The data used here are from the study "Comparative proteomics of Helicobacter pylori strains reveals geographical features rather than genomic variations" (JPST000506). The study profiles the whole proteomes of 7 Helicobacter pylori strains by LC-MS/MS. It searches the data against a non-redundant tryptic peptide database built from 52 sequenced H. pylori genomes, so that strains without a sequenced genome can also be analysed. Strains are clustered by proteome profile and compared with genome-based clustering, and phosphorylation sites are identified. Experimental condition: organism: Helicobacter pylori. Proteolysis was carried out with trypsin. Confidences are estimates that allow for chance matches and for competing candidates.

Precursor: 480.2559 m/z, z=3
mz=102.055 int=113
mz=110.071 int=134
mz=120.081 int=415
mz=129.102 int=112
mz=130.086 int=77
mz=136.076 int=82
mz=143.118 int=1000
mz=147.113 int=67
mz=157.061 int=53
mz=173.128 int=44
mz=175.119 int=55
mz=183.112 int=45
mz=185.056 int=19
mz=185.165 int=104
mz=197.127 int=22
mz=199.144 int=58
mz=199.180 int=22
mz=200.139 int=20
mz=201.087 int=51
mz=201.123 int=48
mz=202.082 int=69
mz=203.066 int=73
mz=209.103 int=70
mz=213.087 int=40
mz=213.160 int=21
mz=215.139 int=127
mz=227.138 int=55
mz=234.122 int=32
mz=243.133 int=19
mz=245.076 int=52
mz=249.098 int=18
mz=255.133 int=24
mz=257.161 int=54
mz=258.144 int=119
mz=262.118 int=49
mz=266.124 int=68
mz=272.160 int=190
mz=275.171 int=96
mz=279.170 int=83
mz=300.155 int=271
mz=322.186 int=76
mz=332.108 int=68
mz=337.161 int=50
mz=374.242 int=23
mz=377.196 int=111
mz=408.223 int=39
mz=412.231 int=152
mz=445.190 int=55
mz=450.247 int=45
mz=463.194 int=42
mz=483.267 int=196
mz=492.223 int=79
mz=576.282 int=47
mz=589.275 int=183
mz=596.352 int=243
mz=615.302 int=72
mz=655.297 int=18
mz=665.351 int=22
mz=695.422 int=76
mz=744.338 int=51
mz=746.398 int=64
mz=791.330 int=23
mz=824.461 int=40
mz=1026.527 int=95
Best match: [Carbamidomethyl]-IELSDEVLAHQK
Confidence: 65%
Close rivals: IE[Carbamidomethyl]LSDEVLAHQK, 5%
Observed mass: 1437.746 Da
Peak identities under the best match: 147.113 -> y1, 275.171 -> y2, 412.231 -> y3, 483.267 -> y4, 596.352 -> y5, 695.422 -> y6, 824.461 -> y7, 1026.527 -> y9, 300.155 -> b2, 615.302 -> b5, 744.338 -> b6, 129.102 -> y1-H2O, 130.086 -> y1-NH3, 257.161 -> y2-H2O, 258.144 -> y2-NH3, 143.118 -> a1, 272.160 -> a2, 173.128 -> int. LS-CO, 183.112 -> int. LS-H2O, 185.056 -> int. SD-H2O, 185.165 -> int. VL-CO, 201.123 -> int. LS, 203.066 -> int. SD, 209.103 -> int. AH, 213.160 -> int. VL, 215.139 -> int. EL-CO, 243.133 -> int. EL, 245.076 -> int. DE, 266.124 -> int. HQ, 322.186 -> int. LAH, 332.108 -> int. SDE, 337.161 -> int. AHQ, 445.190 -> int. ELSD, 450.247 -> int. LAHQ, 102.055 -> immonium E, 110.071 -> immonium H